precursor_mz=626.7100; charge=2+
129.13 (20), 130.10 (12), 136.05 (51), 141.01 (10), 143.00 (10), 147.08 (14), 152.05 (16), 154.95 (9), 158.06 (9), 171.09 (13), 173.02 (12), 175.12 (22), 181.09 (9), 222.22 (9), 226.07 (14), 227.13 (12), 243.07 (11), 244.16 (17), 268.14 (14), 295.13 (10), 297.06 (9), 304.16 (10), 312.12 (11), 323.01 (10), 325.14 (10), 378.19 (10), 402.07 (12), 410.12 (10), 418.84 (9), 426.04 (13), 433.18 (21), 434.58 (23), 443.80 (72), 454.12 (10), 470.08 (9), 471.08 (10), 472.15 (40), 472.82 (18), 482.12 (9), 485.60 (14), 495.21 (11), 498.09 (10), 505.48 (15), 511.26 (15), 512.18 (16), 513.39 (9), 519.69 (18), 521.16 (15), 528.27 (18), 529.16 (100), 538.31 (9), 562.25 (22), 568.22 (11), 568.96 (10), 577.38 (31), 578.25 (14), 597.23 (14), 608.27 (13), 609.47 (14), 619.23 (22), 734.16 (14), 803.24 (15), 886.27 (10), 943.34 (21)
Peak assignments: 143.00 = a2, 158.06 = y1-17, 171.09 = b2, 175.12 = y1, 304.16 = y2, 433.18 = y3, 562.25 = y4, 577.38 = prec-98^2+, 619.23 = y5, 734.16 = y6, 803.24 = y7-98
Peptide matches:
* LGT(+79.97)S(+79.97)DGEEER	secure
Modified residues: phosphorylation on T3 and phosphorylation on S4
Mass error: -0.2 ppm
Matched intensity: 18%
Bonds covered: 7 of 9
Species: Mus musculus
Residues whose order the peaks leave open: L1-G2, T3-S4

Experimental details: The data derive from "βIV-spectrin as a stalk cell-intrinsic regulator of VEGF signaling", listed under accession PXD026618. Sample source (organism): Mus musculus. Conditions of this sample: material: endothelial cells; extract: phosphopeptide enrichment, TiO2. For these measurements the instrument was Orbitrap Fusion Lumos. MS2 resolution: low (0.5 m/z tolerance).